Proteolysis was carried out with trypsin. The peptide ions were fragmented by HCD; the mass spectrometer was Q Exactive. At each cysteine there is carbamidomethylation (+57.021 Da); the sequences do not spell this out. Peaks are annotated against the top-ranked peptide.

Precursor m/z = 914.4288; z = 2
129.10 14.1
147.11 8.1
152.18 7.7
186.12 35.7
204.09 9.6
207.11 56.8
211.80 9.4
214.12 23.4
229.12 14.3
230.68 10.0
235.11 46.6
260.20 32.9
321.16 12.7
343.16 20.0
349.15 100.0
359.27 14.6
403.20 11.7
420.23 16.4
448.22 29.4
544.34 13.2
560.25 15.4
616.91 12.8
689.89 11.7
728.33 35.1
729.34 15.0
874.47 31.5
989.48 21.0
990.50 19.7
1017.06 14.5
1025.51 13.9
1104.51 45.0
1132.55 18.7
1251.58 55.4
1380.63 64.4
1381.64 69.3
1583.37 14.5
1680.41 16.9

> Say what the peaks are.
147.11 is y(1), 260.20 is y(2), 359.27 is y(3), 544.34 is y(5), 874.47 is y(8), 989.48 is y(9), 1104.51 is y(10), 1251.58 is y(11), 1380.63 is y(12), 235.11 is b(2), 349.15 is b(3), 448.22 is b(4), 129.10 is y(1)-H2O, 207.11 is a(2), 321.16 is a(3), 420.23 is a(4), 186.12 is int(NV-CO), 214.12 is int(NV), 229.12 is int(VE), 343.16 is int(NVE), 1381.64 is y(12) 13C

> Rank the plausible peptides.
SFNVEFDDSQDNAVLK
P(correct): 99%

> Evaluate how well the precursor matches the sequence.
The deviation from the calculated m/z of 914.4234 is +5.9 ppm.

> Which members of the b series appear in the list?
b2, b3 and b4.